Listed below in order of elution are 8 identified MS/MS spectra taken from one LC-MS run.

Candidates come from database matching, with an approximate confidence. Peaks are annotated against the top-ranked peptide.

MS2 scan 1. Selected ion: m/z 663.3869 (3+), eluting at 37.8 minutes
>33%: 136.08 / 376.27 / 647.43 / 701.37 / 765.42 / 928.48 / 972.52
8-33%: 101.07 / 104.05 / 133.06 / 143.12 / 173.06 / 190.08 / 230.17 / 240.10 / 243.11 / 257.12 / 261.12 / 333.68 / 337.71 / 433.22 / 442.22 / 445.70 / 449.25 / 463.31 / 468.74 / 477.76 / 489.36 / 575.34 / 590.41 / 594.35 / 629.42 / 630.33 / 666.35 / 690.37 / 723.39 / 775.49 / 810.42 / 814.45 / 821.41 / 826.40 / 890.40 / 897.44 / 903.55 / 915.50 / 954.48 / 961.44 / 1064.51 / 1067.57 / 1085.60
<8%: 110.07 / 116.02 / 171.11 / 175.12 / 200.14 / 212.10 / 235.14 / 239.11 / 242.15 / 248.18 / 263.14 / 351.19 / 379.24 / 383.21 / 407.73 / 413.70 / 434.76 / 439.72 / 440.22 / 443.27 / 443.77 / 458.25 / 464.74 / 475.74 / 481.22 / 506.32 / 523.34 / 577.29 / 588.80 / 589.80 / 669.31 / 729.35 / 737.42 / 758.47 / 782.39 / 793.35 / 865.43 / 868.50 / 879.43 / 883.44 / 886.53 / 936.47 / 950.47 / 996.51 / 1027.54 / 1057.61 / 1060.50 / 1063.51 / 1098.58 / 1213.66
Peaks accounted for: y1 +K(+229.16) at 376.27 | y2 +I at 489.36 | y3 +T at 590.41 | y4 +G at 647.43 | y5 +Q at 775.49 | y6 +Q at 903.55 | y12++ at 737.42 | b4 at 630.33 | b5 +A at 701.37 | b6 +I at 814.45 | b7 +T at 915.50 | b8 +G at 972.52 | b9 +I at 1085.60 | b10 +Q at 1213.66 | y4-H2O at 629.42 | y5-H2O++ at 379.24 | y6-H2O++ at 443.27 | y6-NH3++ at 443.77 | a9 at 1057.61 | Q immonium at 101.07 | tag ion at 230.17
Candidate: (+229.16)-EVGDAITGIQQGTIK(+229.16) (near certain)
Monoisotopic mass: 1987.1356 Da
Intensity explained: 29%
Cleavages seen: 12 of 14
Probably co-isolated: (+229.16)-IYC(+57.02)VYVAPNEEM(+15.99)VR (3+), giving y1 at 175.12 | b2 at 506.32 | b3 at 666.35 | b4 at 765.42 | y6 at 793.35 | y7 at 890.40 | b5 at 928.48 | y8 at 961.44 | b6 at 1027.54 | y9 at 1060.50 | b7 at 1098.58

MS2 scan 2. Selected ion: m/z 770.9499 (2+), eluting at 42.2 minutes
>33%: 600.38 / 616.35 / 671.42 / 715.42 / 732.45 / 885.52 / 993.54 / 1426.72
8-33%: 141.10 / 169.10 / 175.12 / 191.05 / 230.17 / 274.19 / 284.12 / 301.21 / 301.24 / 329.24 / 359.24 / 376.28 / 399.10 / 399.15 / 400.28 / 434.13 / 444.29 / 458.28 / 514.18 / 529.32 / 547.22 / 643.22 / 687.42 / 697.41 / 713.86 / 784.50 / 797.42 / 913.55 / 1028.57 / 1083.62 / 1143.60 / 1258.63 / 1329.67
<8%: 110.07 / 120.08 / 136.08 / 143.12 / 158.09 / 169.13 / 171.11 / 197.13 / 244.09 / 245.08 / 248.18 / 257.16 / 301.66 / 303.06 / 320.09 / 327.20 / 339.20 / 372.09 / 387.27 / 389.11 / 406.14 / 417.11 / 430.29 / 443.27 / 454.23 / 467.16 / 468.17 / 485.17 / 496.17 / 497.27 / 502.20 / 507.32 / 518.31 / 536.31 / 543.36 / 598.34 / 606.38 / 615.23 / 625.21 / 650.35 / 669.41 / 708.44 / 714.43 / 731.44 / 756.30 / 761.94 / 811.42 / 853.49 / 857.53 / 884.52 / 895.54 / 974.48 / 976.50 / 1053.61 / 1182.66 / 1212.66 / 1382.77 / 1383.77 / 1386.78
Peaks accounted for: y1 +R at 175.12 | y3 +AL at 359.24 | y11 at 1083.62 | y12 +E at 1212.66 | b1 +(+229.16)-V at 329.24 | b2 +E at 458.28 | b7 at 853.49 | b9 +SL at 1053.61 | b10 +E at 1182.66 | y1-NH3 at 158.09 | a1 at 301.24 | a2 at 430.29 | parent-H2O++ at 761.94 | tag ion at 230.17
Candidate: (+229.16)-VEPAGGLSLEALR (very likely)
Monoisotopic mass: 1539.8823 Da
Intensity explained: 14%
Cleavages seen: 6 of 12
Source protein: L-seryl-tRNA(Sec) selenium transferase (selA, A0ABX6NFL0)

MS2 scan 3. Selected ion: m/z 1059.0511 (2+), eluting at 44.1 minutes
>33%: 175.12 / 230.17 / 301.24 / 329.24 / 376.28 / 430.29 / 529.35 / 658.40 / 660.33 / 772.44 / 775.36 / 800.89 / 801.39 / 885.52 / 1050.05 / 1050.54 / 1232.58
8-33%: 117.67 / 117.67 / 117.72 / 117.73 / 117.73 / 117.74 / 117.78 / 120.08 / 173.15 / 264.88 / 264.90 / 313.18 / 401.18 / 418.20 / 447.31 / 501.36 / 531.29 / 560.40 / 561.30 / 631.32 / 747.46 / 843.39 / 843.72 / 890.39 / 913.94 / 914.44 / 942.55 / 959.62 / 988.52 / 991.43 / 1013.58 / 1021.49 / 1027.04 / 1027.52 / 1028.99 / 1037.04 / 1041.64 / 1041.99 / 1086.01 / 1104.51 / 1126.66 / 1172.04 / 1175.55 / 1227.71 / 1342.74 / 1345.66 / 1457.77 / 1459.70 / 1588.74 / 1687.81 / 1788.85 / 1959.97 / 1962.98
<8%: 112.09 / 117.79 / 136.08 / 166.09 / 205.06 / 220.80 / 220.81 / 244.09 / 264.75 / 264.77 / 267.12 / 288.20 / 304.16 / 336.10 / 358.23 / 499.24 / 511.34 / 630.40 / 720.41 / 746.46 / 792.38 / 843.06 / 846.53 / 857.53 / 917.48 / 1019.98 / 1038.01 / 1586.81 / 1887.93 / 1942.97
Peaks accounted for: y1 +R at 175.12 | y2 +E at 304.16 | y3 +N at 418.20 | y4 +L at 531.29 | y5 +E at 660.33 | y6 +D at 775.36 | y7 +D at 890.39 | y8 +T at 991.43 | y9 +L at 1104.51 | y10 +A at 1175.55 | y11 +G at 1232.58 | y12 +L at 1345.66 | y13 +N at 1459.70 | y14 +E at 1588.74 | y15 +V at 1687.81 | y16 +T at 1788.85 | b1 +(+229.16)-V at 329.24 | b2 +T at 430.29 | b3 +V at 529.35 | b4 +E at 658.40 | b5 +N at 772.44 | b6 +L at 885.52 | b7 +G at 942.55 | b8 +A at 1013.58 | b9 +L at 1126.66 | b10 +T at 1227.71 | b11 +D at 1342.74 | b12 +D at 1457.77 | b13 +E at 1586.81 | b16 +LNE at 1942.97 | y3-NH3 at 401.18 | b3-H2O at 511.34 | a1 at 301.24 | a3 at 501.36 | a4 at 630.40 | a6 at 857.53 | parent-H2O++ at 1050.05 | parent-NH3++ at 1050.54 | internal EN at 244.09 | R-NH3 immonium at 112.09 | tag ion at 230.17
Candidate: (+229.16)-VTVENLGALTDDELNER (near certain)
Monoisotopic mass: 2116.0851 Da
Intensity explained: 62%
Cleavages seen: 16 of 16

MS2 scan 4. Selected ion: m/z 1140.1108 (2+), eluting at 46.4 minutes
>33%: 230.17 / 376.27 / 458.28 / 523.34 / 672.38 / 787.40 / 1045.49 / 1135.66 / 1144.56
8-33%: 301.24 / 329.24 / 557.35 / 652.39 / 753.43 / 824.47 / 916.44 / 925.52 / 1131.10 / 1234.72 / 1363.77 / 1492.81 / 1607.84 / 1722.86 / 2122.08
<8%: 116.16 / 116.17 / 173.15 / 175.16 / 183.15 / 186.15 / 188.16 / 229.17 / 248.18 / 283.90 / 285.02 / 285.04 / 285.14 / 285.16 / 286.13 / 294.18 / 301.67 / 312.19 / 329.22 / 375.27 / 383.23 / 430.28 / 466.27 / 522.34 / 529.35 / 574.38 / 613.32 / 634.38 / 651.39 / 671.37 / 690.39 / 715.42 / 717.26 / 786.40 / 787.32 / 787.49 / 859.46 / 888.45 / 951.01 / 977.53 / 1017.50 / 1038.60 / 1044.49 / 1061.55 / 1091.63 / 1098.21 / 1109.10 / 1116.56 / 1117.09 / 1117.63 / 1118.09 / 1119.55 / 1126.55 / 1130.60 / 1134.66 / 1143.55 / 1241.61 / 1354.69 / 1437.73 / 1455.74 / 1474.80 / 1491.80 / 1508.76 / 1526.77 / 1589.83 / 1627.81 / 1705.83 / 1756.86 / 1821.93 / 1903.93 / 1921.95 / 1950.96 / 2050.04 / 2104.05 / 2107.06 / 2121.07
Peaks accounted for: y1 +K(+229.16) at 376.27 | y2 +F at 523.34 | y3 +E at 652.39 | y4 +T at 753.43 | y5 +A at 824.47 | y6 +T at 925.52 | y7 +L at 1038.60 | y8 +P at 1135.66 | y9 +V at 1234.72 | y10 +E at 1363.77 | y11 +E at 1492.81 | y12 +D at 1607.84 | y13 +D at 1722.86 | y14 +V at 1821.93 | y15 +E at 1950.96 | b1 +(+229.16)-V at 329.24 | b2 +E at 458.28 | b3 +V at 557.35 | b4 +D at 672.38 | b5 +D at 787.40 | b6 +E at 916.44 | b7 +E at 1045.49 | b8 +V at 1144.56 | b9 +P at 1241.61 | b10 +L at 1354.69 | b11 +T at 1455.74 | b12 +A at 1526.77 | b13 +T at 1627.81 | b14 +E at 1756.86 | b15 +F at 1903.93 | y3-H2O at 634.38 | y8-H2O at 1117.63 | y11-H2O at 1474.80 | y12-H2O at 1589.83 | y13-NH3 at 1705.83 | b8-H2O at 1126.55 | b11-H2O at 1437.73 | b12-H2O at 1508.76 | a1 at 301.24 | a2 at 430.28 | a3 at 529.35 | a6 at 888.45 | a7 at 1017.50 | a8 at 1116.56 | parent-H2O++ at 1131.10 | internal PLT-H2O at 294.18 | internal PLT at 312.19 | internal PLTA at 383.23 | internal PLTATE at 613.32 | tag ion at 230.17
Candidate: (+229.16)-VEVDDEEVPLTATEFK(+229.16) (near certain)
Monoisotopic mass: 2278.1986 Da
Intensity explained: 88%
Cleavages seen: 15 of 15
Source protein: Phosphate regulon transcriptional regulatory protein PhoB (DQK91_12495, A0A6P1ZEA4)

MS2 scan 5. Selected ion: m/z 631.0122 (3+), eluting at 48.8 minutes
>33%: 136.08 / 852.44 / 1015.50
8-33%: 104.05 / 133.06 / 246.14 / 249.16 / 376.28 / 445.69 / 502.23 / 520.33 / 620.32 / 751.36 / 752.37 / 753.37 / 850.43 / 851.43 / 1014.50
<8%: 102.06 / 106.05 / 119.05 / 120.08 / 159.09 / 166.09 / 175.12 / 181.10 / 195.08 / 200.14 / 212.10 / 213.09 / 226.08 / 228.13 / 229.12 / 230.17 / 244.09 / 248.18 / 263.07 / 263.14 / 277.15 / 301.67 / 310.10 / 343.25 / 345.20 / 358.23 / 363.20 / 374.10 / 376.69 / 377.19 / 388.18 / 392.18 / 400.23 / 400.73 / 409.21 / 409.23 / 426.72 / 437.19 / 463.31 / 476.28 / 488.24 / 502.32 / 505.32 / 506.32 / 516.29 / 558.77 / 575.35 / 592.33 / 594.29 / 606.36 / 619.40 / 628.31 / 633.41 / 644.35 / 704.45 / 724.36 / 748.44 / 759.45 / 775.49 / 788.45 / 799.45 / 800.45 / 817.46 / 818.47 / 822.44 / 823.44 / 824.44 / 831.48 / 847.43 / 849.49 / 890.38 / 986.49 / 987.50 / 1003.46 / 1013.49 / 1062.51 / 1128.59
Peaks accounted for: y1 +K(+229.16) at 376.28 | y2 +S at 463.31 | y3 +G at 520.33 | y4 +L at 633.41 | y5 +A at 704.45 | y6 +A at 775.49 | b1 +(+229.16)-D at 345.20 | b4 +PGE at 628.31 | b6 +M(+15.99)D at 890.38 | b7 +L at 1003.46 | y3-H2O at 502.32 | E immonium at 102.06 | M immonium at 104.05 | tag ion at 230.17
Candidate: (+229.16)-DPGEM(+15.99)DLLAALGSK(+229.16) (very likely)
Monoisotopic mass: 1890.0174 Da
Intensity explained: 13%
Cleavages seen: 10 of 13
Probably co-isolated: (+229.16)-LYLETMENIYSNPNTEK(+229.16) (4+), giving y2 at 505.32 | b2 at 506.32 | y3 at 606.36 | b3 at 619.40 | b4 at 748.44 | y5 at 817.46 | b5 at 849.49

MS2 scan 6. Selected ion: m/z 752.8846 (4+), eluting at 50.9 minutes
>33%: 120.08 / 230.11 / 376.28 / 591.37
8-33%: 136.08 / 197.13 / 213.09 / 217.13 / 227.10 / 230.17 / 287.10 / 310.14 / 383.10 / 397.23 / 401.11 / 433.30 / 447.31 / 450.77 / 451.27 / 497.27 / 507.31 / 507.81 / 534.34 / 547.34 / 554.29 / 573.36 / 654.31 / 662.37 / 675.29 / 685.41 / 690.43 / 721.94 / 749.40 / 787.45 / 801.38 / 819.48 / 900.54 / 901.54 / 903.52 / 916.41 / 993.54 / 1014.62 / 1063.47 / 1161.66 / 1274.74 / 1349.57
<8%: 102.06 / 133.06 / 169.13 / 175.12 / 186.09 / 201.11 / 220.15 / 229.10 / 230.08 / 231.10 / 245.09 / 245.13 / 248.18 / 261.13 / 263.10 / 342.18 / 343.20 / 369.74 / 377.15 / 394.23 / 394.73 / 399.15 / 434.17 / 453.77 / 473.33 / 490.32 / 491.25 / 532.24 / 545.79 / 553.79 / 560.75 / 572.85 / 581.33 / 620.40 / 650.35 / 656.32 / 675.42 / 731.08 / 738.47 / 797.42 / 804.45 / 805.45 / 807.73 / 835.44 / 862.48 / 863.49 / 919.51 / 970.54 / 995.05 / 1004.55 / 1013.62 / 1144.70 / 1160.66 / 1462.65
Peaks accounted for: y1 +K(+229.16) at 376.28 | y2 +A at 447.31 | y3 +S at 534.34 | y4 +G at 591.37 | y5 +V at 690.43 | y6 +E at 819.48 | y8 +GQ at 1004.55 | b2 +(+229.16)-C(+57.02)T at 491.25 | b3 +Y at 654.31 | b4 +F at 801.38 | b5 +D at 916.41 | b6 +F at 1063.47 | b10 at 1349.57 | b11 +L at 1462.65 | y4-H2O at 573.36 | internal GGD at 230.08 | internal GGDG at 287.10 | internal DFGG at 377.15 | E immonium at 102.06 | F immonium at 120.08 | Y immonium at 136.08 | tag ion at 230.17
Candidate: (+229.16)-C(+57.02)TYFDFGGDGLVLTTQGQEVGSAK(+229.16) (near certain)
Monoisotopic mass: 3007.5003 Da
Intensity explained: 35%
Cleavages seen: 14 of 23
Source protein: Beta sliding clamp (DQK91_03980, A0A6P1ZNG6)
Probably co-isolated: (+229.16)-MITAGTVPFPM(+15.99)LSDGGGK(+229.16) (3+), giving y2 at 433.30 | y3 at 490.32 | y4 at 547.34 | y5 at 662.37 | y6 at 749.40 | b6 at 804.45 | y7 at 862.48 | b7 at 903.52

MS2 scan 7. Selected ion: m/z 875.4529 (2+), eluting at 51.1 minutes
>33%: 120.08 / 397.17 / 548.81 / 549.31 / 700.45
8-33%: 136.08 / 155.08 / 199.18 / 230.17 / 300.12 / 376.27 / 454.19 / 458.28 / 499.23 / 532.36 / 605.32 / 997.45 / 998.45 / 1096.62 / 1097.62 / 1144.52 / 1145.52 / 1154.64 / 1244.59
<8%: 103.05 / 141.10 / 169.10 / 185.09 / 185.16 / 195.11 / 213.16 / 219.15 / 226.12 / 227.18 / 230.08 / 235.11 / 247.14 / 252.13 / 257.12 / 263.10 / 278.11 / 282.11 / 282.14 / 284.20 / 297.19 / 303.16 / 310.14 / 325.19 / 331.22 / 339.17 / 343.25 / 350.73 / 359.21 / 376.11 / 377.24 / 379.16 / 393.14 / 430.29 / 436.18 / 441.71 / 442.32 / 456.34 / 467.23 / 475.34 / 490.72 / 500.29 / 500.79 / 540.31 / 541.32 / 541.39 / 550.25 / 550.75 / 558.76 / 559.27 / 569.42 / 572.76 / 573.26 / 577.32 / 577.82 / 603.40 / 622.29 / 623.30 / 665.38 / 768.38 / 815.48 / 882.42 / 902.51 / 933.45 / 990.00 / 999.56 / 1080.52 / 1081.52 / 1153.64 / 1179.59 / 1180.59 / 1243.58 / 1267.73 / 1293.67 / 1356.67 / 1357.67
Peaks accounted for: y1 +K(+229.16) at 376.27 | y4 +MAS at 665.38 | b1 +(+229.16)-F at 377.24 | b2 +Y at 540.31 | F immonium at 120.08 | Y immonium at 136.08 | tag ion at 230.17
Candidate: (+229.16)-FYEMLGDMASK(+229.16) (very likely)
Monoisotopic mass: 1748.8883 Da
Intensity explained: 20%
Cleavages seen: 4 of 10
Source protein: ATP synthase gamma chain (atpG, A0A6P1ZK43)
Probably co-isolated: (+229.16)-EVM(+15.99)YNDFVIIGPPSDPAGVK(+229.16) (3+), giving b2 at 458.28 | y2 at 475.34 | y3 at 532.36 | y4 at 603.40 | b3 at 605.32 | y5 at 700.45 | b4 at 768.38 | y6 at 815.48 | b5 at 882.42 | y7 at 902.51 | b6 at 997.45 | y8 at 999.56 | y9 at 1096.62 | b7 at 1144.52 | y10 at 1153.64 | b8 at 1243.58 | b9 at 1356.67

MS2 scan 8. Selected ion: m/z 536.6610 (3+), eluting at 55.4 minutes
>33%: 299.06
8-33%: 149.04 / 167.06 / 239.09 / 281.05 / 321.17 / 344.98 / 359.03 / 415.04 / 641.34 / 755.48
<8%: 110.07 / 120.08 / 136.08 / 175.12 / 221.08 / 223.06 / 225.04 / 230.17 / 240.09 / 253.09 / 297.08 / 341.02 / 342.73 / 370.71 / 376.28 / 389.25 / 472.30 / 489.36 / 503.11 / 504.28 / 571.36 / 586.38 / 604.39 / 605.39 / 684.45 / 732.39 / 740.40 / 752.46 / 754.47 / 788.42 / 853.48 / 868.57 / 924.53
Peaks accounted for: y1 +R at 175.12 | y3 +IT at 389.25 | y4 +D at 504.28 | y5 +H at 641.34 | y5++ at 321.17 | y6 +V at 740.40 | y6++ at 370.71 | y7 +I at 853.48 | y8 +A at 924.53 | b2 +(+229.16)-EL at 472.30 | b3 +V at 571.36 | b4 +L at 684.45 | b5 +A at 755.48 | b6 +I at 868.57 | H immonium at 110.07 | tag ion at 230.17
Candidate: (+229.16)-ELVLAIVHDITR (near certain)
Monoisotopic mass: 1606.9609 Da
Intensity explained: 22%
Cleavages seen: 9 of 11

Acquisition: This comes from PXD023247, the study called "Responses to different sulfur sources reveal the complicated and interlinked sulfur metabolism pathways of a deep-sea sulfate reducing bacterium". In terms of species, the sample is from Oceanidesulfovibrio marinus. Sample conditions: run type: fraction series; strain: CS1; material: cells. The protein sample was treated with trypsin for digestion. Peptides were fragmented with HCD and the spectra were recorded on Q Exactive Plus.